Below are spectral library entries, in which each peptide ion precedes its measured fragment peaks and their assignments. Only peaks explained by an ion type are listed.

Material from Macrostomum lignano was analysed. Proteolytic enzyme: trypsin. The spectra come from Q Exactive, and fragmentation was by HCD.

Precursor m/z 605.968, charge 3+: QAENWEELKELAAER
add_peak(101.072, 17) "a1"; add_peak(102.055, 47) "imm(E)"; add_peak(158.093, 8) "y1-NH3"; add_peak(159.092, 35) "imm(W)"; add_peak(172.108, 20) "a2"
add_peak(175.119, 58) "y1"; add_peak(182.093, 15) "b2-H2O"; add_peak(183.077, 28) "b2-NH3"; add_peak(200.103, 13) "b2"; add_peak(304.162, 10) "y2"
add_peak(311.135, 8) "b3-H2O"; add_peak(312.119, 11) "b3-NH3"; add_peak(375.199, 34) "y3"; add_peak(408.733, 23) "y7^2+"; add_peak(425.179, 10) "b4-H2O"
add_peak(446.236, 75) "y4"; add_peak(465.275, 14) "y8^2+"; add_peak(520.791, 12) "y9-H2O^2+"; add_peak(529.796, 8) "y9^2+"; add_peak(559.320, 76) "y5"
add_peak(585.311, 8) "y10-H2O^2+"; add_peak(594.322, 16) "y10^2+"; add_peak(599.964, 33) "p-H2O^3+"; add_peak(620.288, 10) "b10-H2O^2+"; add_peak(670.351, 10) "y6-H2O"
add_peak(687.357, 19) "y11^2+"; add_peak(688.363, 100) "y6"; add_peak(740.302, 12) "b6-H2O"; add_peak(744.377, 15) "y12^2+"; add_peak(808.897, 11) "y13^2+"
add_peak(816.458, 42) "y7"; add_peak(869.345, 28) "b7-H2O"; add_peak(929.545, 16) "y8"; add_peak(982.427, 13) "b8-H2O"; add_peak(1058.583, 18) "y9"
add_peak(1187.634, 11) "y10"
Reliability: confident

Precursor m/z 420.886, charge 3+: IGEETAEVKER
add_peak(102.056, 49) "imm(E)"; add_peak(112.087, 11) "imm(R-NH3)"; add_peak(143.118, 33) "a2"; add_peak(171.113, 33) "b2"; add_peak(175.119, 100) "y1"
add_peak(266.166, 11) "y4^2+"; add_peak(304.162, 35) "y2"; add_peak(316.113, 21) "int(GEE)"; add_peak(321.681, 20) "y5-H2O^2+"; add_peak(366.205, 28) "y6^2+"
add_peak(401.201, 9) "int(TAEV)"; add_peak(407.723, 10) "y7-H2O^2+"; add_peak(416.729, 34) "y7^2+"; add_peak(432.257, 81) "y3"; add_peak(472.248, 31) "y8-H2O^2+"
add_peak(481.249, 20) "y8^2+"; add_peak(531.325, 71) "y4"; add_peak(536.764, 20) "y9-H2O^2+"; add_peak(565.280, 12) "y10-H2O^2+"; add_peak(574.284, 31) "y10^2+"
add_peak(660.369, 58) "y5"; add_peak(731.404, 81) "y6"; add_peak(832.453, 55) "y7"; add_peak(943.483, 15) "y8-H2O"; add_peak(961.490, 26) "y8"
Reliability: confident

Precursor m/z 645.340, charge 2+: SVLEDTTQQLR
add_peak(101.072, 7) "imm(Q)"; add_peak(102.056, 7) "imm(E)"; add_peak(158.093, 5) "y1-NH3"; add_peak(159.113, 100) "a2"; add_peak(175.119, 36) "y1"
add_peak(185.165, 6) "int(VL-CO)"; add_peak(187.108, 68) "b2"; add_peak(213.160, 3) "int(VL)"; add_peak(214.155, 3) "int(QL-CO)"; add_peak(215.139, 32) "int(LE-CO)"
add_peak(217.082, 5) "int(DT)"; add_peak(230.114, 3) "int(TQ)"; add_peak(242.150, 5) "int(QL)"; add_peak(243.134, 24) "int(LE)"; add_peak(245.077, 4) "int(ED)"
add_peak(288.203, 11) "y2"; add_peak(300.192, 13) "b3"; add_peak(358.160, 9) "int(LED)"; add_peak(399.235, 3) "y3-NH3"; add_peak(416.262, 11) "y3"
add_peak(544.321, 13) "y4"; add_peak(627.359, 22) "y5-H2O"; add_peak(628.342, 22) "y5-NH3"; add_peak(746.417, 36) "y6"; add_peak(843.436, 5) "y7-H2O"
add_peak(844.411, 5) "y7-NH3"; add_peak(861.443, 67) "y7"; add_peak(972.477, 8) "y8-H2O"; add_peak(990.486, 61) "y8"; add_peak(1085.558, 3) "y9-H2O"
add_peak(1103.570, 36) "y9"
Reliability: confident

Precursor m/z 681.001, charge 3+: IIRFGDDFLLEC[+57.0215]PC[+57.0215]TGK
add_peak(102.056, 14) "imm(E)"; add_peak(120.081, 100) "imm(F)"; add_peak(129.102, 19) "y1-H2O"; add_peak(130.086, 5) "y1-NH3"; add_peak(133.043, 15) "imm(C(cam))"
add_peak(147.113, 7) "y1"; add_peak(186.124, 5) "y2-H2O"; add_peak(187.108, 3) "y2-NH3"; add_peak(199.181, 15) "a2"; add_peak(204.135, 13) "y2"
add_peak(205.098, 3) "int(FG)"; add_peak(215.139, 14) "int(LE-CO)"; add_peak(227.176, 6) "b2"; add_peak(230.096, 11) "int(C[+57.0215]P-CO)"; add_peak(235.107, 4) "int(DF-CO)"
add_peak(243.134, 11) "int(LE)"; add_peak(258.091, 18) "int(C[+57.0215]P)"; add_peak(262.086, 4) "int(C[+57.0215]T)"; add_peak(263.102, 4) "int(DF)"; add_peak(272.070, 4) "int(EC[+57.0215]-H2O)"
add_peak(281.636, 4) "y5^2+"; add_peak(287.171, 4) "y3-H2O"; add_peak(290.081, 7) "int(EC[+57.0215])"; add_peak(305.182, 21) "y3"; add_peak(341.127, 3) "int(PC[+57.0215]T-H2O)"
add_peak(359.139, 8) "int(PC[+57.0215]T)"; add_peak(361.651, 5) "y6^2+"; add_peak(383.276, 3) "b3"; add_peak(403.165, 5) "int(LEC[+57.0215])"; add_peak(409.213, 4) "b7^2+"
add_peak(416.160, 3) "int(PC[+57.0215]TG)"; add_peak(418.120, 6) "int(C[+57.0215]PC[+57.0215])"; add_peak(465.212, 12) "y4"; add_peak(544.258, 7) "y5-H2O"; add_peak(562.266, 71) "y5"
add_peak(702.394, 8) "b6"; add_peak(704.281, 3) "y6-H2O"; add_peak(705.268, 4) "y6-NH3"; add_peak(722.297, 21) "y6"; add_peak(817.421, 54) "b7"
add_peak(833.329, 6) "y7-H2O"; add_peak(851.337, 17) "y7"; add_peak(1049.578, 14) "a9"; add_peak(1077.577, 19) "b9"
Reliability: confident

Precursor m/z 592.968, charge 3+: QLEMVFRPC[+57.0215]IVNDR
add_peak(101.071, 15) "a1"; add_peak(102.056, 35) "imm(E)"; add_peak(104.053, 14) "imm(M)"; add_peak(112.087, 7) "imm(R-NH3)"; add_peak(120.081, 100) "imm(F)"
add_peak(158.092, 7) "y1-NH3"; add_peak(175.119, 90) "y1"; add_peak(214.155, 34) "a2"; add_peak(224.139, 24) "b2-H2O"; add_peak(225.123, 30) "b2-NH3"
add_peak(242.150, 52) "b2"; add_peak(273.119, 9) "y2-NH3"; add_peak(353.182, 8) "b3-H2O"; add_peak(354.166, 39) "b3-NH3"; add_peak(437.215, 12) "y7^2+"
add_peak(484.221, 6) "b4-H2O"; add_peak(503.257, 7) "y4"; add_peak(515.264, 13) "y8^2+"; add_peak(586.964, 17) "p-H2O^3+"; add_peak(587.301, 21) "p-H2O^3+ iso1"
add_peak(588.801, 65) "y9^2+"; add_peak(638.335, 54) "y10^2+"; add_peak(703.856, 71) "y11^2+"; add_peak(759.368, 10) "y12-H2O^2+"; add_peak(768.378, 85) "y12^2+"
add_peak(824.917, 6) "y13^2+"; add_peak(873.425, 39) "y7"
Reliability: confident

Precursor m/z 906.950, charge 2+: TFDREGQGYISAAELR
add_peak(101.072, 4) "imm(Q)"; add_peak(102.056, 4) "imm(E)"; add_peak(112.088, 6) "imm(R-NH3)"; add_peak(120.081, 9) "imm(F)"; add_peak(136.076, 9) "imm(Y)"
add_peak(157.109, 4) "y1-H2O"; add_peak(158.092, 12) "y1-NH3"; add_peak(159.077, 4) "int(SA)"; add_peak(175.119, 64) "y1"; add_peak(201.087, 7) "int(AE)"
add_peak(201.124, 3) "int(IS)"; add_peak(212.104, 3) "int(SAA-H2O)"; add_peak(221.129, 26) "a2"; add_peak(230.113, 7) "int(SAA)"; add_peak(249.123, 8) "b2"
add_peak(271.177, 16) "y2-NH3"; add_peak(272.124, 2) "int(AAE)"; add_peak(288.203, 100) "y2"; add_peak(359.156, 4) "int(SAAE)"; add_peak(364.151, 5) "b3"
add_peak(417.246, 5) "y3"; add_peak(471.257, 3) "y4-NH3"; add_peak(488.284, 5) "y4"; add_peak(503.227, 3) "b4-NH3"; add_peak(520.252, 10) "b4"
add_peak(527.733, 4) "b9^2+"; add_peak(559.321, 7) "y5"; add_peak(584.277, 2) "b10^2+"; add_peak(618.787, 3) "b11-H2O^2+"; add_peak(621.302, 3) "a5"
add_peak(627.792, 3) "b11^2+"; add_peak(629.326, 3) "y6-NH3"; add_peak(632.269, 3) "b5-NH3"; add_peak(646.352, 14) "y6"; add_peak(649.294, 7) "b5"
add_peak(654.307, 2) "b12-H2O^2+"; add_peak(706.318, 2) "b6"; add_peak(716.863, 7) "y13-NH3^2+"; add_peak(725.377, 69) "y13^2+"; add_peak(759.437, 11) "y7"
add_peak(782.887, 6) "y14^2+"; add_peak(834.377, 4) "b7"; add_peak(856.426, 3) "y15^2+"; add_peak(891.399, 3) "b8"; add_peak(897.943, 18) "p-H2O^2+"
add_peak(898.441, 24) "p-NH3^2+"; add_peak(922.499, 5) "y8"; add_peak(979.521, 17) "y9"; add_peak(1054.458, 8) "b9"; add_peak(1090.552, 2) "y10-NH3"
add_peak(1107.581, 3) "y10"; add_peak(1139.547, 5) "a10"; add_peak(1147.573, 3) "y11-NH3"; add_peak(1164.600, 19) "y11"; add_peak(1167.541, 7) "b10"
add_peak(1254.576, 4) "b11"; add_peak(1275.629, 2) "y12-H2O"; add_peak(1293.642, 12) "y12"; add_peak(1297.615, 2) "a12"; add_peak(1325.606, 6) "b12"
add_peak(1368.659, 3) "a13"; add_peak(1396.648, 5) "b13"; add_peak(1497.695, 9) "a14"; add_peak(1525.692, 30) "b14"; add_peak(1547.746, 3) "y14-NH3"
add_peak(1610.775, 4) "a15"; add_peak(1638.782, 5) "b15"
Reliability: confident